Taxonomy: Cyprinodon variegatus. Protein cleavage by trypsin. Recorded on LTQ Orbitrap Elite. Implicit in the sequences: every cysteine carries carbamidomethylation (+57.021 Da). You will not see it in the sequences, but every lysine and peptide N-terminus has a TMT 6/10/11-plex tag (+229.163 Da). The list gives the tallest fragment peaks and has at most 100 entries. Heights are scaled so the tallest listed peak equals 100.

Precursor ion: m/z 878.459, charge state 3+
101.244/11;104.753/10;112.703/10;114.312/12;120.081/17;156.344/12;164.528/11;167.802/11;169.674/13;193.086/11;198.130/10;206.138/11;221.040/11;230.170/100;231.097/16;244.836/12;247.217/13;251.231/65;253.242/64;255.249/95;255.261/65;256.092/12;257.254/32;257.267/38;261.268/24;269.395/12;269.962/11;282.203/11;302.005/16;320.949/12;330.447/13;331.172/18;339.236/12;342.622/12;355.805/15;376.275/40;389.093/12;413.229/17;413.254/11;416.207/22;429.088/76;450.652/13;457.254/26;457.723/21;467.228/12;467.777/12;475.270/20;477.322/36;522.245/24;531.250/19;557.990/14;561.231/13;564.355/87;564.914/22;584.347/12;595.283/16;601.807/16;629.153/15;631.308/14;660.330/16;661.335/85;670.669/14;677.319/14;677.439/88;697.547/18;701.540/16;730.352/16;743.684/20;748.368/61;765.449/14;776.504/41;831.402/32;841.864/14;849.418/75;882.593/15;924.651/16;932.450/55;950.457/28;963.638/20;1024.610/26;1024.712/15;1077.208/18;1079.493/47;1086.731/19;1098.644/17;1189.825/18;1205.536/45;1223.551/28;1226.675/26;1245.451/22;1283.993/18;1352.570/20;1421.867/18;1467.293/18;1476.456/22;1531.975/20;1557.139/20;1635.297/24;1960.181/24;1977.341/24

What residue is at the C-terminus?
Lysine, i.e. K.

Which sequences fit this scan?
  SASADSTTEGSLADSFTVLSTK - very strong

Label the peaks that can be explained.
120.081 Imm-F | 230.170 intact tag | 376.275 y_1 | 457.254 b_3-H2O | 475.270 b_3 | 477.322 y_2 | 564.355 y_3 | 661.335 b_5 | 677.439 y_4 | 730.352 b_6-H2O | 748.368 b_6 | 776.504 y_5 | 831.402 b_7-H2O | 849.418 b_7 | 932.450 b_8-H2O | 950.457 b_8 | 1024.610 y_7 | 1079.493 b_9 | 1205.536 b_11-H2O | 1223.551 b_11 | 1226.675 y_9